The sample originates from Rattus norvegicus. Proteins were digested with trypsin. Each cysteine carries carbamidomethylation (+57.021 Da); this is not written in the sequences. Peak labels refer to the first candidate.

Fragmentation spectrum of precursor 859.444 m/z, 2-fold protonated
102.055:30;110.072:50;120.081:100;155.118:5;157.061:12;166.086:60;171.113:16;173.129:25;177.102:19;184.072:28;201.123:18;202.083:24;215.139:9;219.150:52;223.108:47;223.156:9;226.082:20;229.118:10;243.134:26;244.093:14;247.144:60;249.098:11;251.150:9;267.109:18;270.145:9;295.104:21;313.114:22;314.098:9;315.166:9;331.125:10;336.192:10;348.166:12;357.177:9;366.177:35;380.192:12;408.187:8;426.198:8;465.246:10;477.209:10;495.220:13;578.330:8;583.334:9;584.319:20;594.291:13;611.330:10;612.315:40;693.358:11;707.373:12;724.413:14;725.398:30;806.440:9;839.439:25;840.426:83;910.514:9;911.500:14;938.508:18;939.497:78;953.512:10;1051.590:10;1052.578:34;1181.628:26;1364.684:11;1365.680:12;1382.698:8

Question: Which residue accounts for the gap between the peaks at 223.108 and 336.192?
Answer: gap=113.084; residue=leucine or isoleucine (L/I); residue mass=113.084

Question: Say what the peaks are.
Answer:
166.086  y1 +F
223.108  y2 +G
336.192  y3 +L
247.144  b2 +VF
612.315  b5 +VEH
725.398  b6 +I
840.426  b7 +D
939.497  b8 +V
1052.578  b9 +L
1181.628  b10 +E
1382.698  b12 +NS
1364.684  b12-H2O
1365.680  b12-NH3
219.150  a2
584.319  a5
911.500  a8
171.113  internal LG
173.129  internal SL-CO
184.072  internal NS-H2O
201.123  internal SL
202.083  internal NS
215.139  internal LE-CO
223.156  internal HI-CO
226.082  internal EN-H2O
229.118  internal VE
243.134  internal LE
244.093  internal EN
249.098  internal EH-H2O
251.150  internal HI
267.109  internal EH
313.114  internal ENS-H2O
315.166  internal NSL
331.125  internal ENS
348.166  internal VEH-H2O
357.177  internal LEN
366.177  internal VEH
380.192  internal EHI
465.246  internal HIDV
495.220  internal EHID
102.055  imm(E)
110.072  imm(H)
120.081  imm(F)

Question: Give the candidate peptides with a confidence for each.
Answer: VFVEHIDVLENSLGF
Conf.: near certain, 99%

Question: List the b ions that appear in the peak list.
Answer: b2, b5, b6, b7, b8, b9, b10 and b12.

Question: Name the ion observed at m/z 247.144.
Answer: At m/z 247.144 the ion is b2, which denotes the first 2 residues (VF), charge 1+.